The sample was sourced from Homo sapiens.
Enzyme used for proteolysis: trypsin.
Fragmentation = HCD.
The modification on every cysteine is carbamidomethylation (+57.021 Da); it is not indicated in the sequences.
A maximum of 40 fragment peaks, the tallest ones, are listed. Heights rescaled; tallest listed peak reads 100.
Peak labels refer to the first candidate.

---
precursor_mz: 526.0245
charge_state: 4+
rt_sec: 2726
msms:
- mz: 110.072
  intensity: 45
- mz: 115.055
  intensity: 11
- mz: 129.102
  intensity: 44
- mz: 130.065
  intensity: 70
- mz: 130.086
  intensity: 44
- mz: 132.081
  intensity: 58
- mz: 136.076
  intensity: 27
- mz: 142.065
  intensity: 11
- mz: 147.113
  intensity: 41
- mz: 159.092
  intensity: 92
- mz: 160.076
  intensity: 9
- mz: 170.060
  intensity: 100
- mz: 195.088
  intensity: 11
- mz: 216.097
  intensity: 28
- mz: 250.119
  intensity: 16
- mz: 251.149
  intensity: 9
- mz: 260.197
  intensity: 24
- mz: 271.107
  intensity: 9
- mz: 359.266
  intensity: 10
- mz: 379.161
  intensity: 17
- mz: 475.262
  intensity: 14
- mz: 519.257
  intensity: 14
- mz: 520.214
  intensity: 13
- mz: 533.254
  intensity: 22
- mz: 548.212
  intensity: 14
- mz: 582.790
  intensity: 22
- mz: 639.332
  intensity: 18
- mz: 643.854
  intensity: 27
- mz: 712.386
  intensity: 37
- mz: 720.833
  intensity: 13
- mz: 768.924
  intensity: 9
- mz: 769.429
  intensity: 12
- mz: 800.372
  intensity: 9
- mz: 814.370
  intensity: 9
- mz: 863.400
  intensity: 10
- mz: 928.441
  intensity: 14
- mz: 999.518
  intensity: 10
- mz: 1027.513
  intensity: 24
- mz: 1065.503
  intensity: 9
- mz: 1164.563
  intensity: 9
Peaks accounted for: {"y1": 147.113, "y2": 260.197, "y3": 359.266, "y10++": 643.854, "y11++": 712.386, "y11+++": 475.262, "y12++": 768.924, "y1-H2O": 129.102, "y1-NH3": 130.086, "b4-NH3": 548.212, "b11-NH3++": 720.833, "b13-NH3++": 863.400, "internal-HG": 195.088, "internal-TN": 216.097, "internal-IH": 251.149, "internal-TNY": 379.161, "Imm-H": 110.072, "Imm-Y": 136.076, "Imm-W": 159.092, "y12++ isotope": 769.429}
Possible sequences: {"WTNYIHGWQDRWVVLK": "90%"}
Precursor error: -0.2 ppm; Explained intensity: 54%; Taxon: Homo sapiens; Observed mass: 2100.069 Da